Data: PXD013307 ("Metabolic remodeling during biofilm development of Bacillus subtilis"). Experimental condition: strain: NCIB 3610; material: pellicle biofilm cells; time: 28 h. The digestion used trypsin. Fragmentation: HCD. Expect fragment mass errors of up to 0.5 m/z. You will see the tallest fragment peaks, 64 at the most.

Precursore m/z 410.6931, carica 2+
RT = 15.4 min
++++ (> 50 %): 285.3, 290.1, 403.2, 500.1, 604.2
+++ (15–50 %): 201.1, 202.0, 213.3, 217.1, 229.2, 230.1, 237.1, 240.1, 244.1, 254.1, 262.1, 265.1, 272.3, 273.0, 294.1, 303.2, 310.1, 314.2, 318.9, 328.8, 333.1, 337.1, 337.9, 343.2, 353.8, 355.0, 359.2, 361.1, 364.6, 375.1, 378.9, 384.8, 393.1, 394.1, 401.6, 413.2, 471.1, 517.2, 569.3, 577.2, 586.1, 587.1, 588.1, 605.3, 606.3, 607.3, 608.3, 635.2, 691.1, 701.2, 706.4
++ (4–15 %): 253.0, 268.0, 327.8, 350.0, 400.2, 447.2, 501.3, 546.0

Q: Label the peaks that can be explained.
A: 604.2 -> y5; 290.1 -> y2; 403.2 -> y3; 517.2 -> y4; 691.1 -> y6; 217.1 -> b2; 401.6 -> precursor-H2O++; 605.3 -> y5 13C

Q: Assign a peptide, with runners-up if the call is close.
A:
* ESSNLDR - 0.98

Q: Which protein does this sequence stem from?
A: Uncharacterized EAL-domain containing protein YkuI (ykuI, O35014), residues 157 to 163.